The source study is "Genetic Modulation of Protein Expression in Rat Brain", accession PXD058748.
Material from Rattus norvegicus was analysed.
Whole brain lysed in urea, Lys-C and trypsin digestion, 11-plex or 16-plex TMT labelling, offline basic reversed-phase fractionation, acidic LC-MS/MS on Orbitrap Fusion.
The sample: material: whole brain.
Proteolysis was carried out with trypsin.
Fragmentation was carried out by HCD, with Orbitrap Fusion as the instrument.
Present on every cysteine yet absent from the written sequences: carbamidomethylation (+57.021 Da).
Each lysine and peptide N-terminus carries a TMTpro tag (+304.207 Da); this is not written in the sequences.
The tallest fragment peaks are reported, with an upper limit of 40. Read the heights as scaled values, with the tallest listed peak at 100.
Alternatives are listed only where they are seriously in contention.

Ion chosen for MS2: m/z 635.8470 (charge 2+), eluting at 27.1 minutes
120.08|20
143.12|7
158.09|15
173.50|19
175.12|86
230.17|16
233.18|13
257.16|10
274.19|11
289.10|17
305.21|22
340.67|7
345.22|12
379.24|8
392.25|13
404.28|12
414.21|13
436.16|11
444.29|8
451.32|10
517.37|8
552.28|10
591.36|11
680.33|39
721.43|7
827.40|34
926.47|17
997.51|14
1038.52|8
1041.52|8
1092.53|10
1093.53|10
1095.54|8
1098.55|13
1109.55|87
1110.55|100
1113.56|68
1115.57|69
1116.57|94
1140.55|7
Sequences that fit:
#1 SCQFVAVR, 0.99
Calculated monoisotopic mass: 1269.6824 Da | Mass error: -2.3 ppm | Intensity explained: 35% | Backbone bonds with an ion: 7 of 7 | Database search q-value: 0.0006 | Stretches of unproven order: none
Assigned peaks:
  120.08 imm(F)
  158.09 y1-NH3
  175.12 y1
  257.16 y2-NH3
  274.19 y2
  305.21 intact tag
  345.22 y3
  392.25 b1
  436.16 internal-CQF
  444.29 y4
  552.28 b2
  591.36 y5
  680.33 b3
  827.40 b4
  926.47 b5
  997.51 b6